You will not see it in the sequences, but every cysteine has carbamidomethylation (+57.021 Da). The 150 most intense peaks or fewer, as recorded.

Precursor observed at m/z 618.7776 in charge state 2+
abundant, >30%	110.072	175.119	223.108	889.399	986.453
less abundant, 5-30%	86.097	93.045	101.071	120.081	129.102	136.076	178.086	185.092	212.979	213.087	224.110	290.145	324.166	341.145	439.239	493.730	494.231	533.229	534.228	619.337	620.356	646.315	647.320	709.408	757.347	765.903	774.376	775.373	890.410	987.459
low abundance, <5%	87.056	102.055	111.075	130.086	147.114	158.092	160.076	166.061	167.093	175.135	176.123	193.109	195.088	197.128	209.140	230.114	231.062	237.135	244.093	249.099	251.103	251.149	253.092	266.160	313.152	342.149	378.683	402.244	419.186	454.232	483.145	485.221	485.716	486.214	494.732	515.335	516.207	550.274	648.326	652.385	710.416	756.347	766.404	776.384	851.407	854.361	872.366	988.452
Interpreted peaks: y1 at 175.119 | y2 at 290.145 | y3 at 419.186 | y4 at 533.229 | y5 at 646.315 | y6 at 774.376 | y7 at 889.399 | y8 at 986.453 | y8++ at 493.730 | b2 at 251.103 | y1-NH3 at 158.092 | y4-NH3 at 516.207 | y6-NH3 at 757.347 | y6-H2O++ at 378.683 | y7-NH3 at 872.366 | y8-NH3++ at 485.221 | a2 at 223.108 | internal PD-CO at 185.092 | internal PD at 213.087 | internal DQ at 244.093 | internal PDQ at 341.145 | internal PDQI at 454.232 | Imm-L/I at 86.097 | Imm-N at 87.056 | Imm-Q at 101.071 | Imm-E at 102.055 | Imm-Y at 136.076 | y1 iso1 at 176.123 | a2 iso1 at 224.110 | internal PDQ iso1 at 342.149 | y8++ iso1 at 494.231 | y8++ iso2 at 494.732 | y4 iso1 at 534.228 | y5 iso1 at 647.320 | y5 iso2 at 648.326 | y6 iso1 at 775.373 | y7 iso1 at 890.410 | y8 iso1 at 987.459
Likeliest peptide: SYPDQINEDR
Assignment confidence: high, 99%
Next best: -
Modifications: none | Calculated monoisotopic mass: 1235.5418 Da | Precursor mass error: -1.0 ppm | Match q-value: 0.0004 | From protein: Uncharacterized protein (DPMN_121837, A0A9D4GQT9) | Measured neutral mass: 1235.541 Da | Order not shown by the fragments: S1-Y2

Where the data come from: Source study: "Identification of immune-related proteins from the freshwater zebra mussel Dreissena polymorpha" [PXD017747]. The analysed material came from Dreissena polymorpha. The proteins were cleaved with trypsin. The peptides were measured on Q Exactive HF.